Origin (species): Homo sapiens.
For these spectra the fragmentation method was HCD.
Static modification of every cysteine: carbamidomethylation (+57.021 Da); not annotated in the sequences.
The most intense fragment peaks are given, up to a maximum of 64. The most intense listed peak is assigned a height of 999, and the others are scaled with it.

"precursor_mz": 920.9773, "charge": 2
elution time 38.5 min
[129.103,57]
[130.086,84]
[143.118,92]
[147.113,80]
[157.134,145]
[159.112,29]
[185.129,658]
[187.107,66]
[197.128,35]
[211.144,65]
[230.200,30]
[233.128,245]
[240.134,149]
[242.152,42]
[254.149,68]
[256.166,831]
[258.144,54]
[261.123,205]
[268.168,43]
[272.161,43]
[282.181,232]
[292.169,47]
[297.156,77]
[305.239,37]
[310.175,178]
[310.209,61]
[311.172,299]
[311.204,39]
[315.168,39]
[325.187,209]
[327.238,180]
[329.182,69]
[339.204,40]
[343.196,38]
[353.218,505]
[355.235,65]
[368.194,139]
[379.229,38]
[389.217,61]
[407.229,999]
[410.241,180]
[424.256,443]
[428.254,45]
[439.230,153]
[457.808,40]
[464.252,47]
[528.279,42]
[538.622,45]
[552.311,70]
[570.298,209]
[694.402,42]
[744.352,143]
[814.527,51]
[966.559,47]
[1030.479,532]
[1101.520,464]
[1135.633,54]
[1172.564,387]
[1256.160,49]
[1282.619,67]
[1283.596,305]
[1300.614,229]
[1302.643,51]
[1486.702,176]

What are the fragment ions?
407.229 [y3], 256.166 [b3], 185.129 [b2], 1030.479 [y9], 1101.520 [y10], 424.256 [b5-H2O], 1172.564 [y11], 1283.596 [y12-NH3], 233.128 [internal-YP-CO], 1300.614 [y12], 570.298 [y4], 261.123 [internal-YP], 327.238 [a4], 310.175 [y2], 1486.702 [y14], 240.134 [internal-AVS-H2O], 157.134 [a2], 744.352 [y6], 130.086 [y1-NH3], 147.113 [y1], 297.156 [internal-SVQ-H2O], 329.182 [internal-AAVS], 1282.619 [y12-H2O], 187.107 [internal-VS], 355.235 [b4], 389.217 [y3-H2O], 129.103 [y1-H2O], 258.144 [internal-AVS], 242.152 [internal-AAV], 315.168 [internal-SVQ], 159.112 [internal-VS-CO]

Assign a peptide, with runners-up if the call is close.
IAAVSVQAAGTQSSYPYK - 99%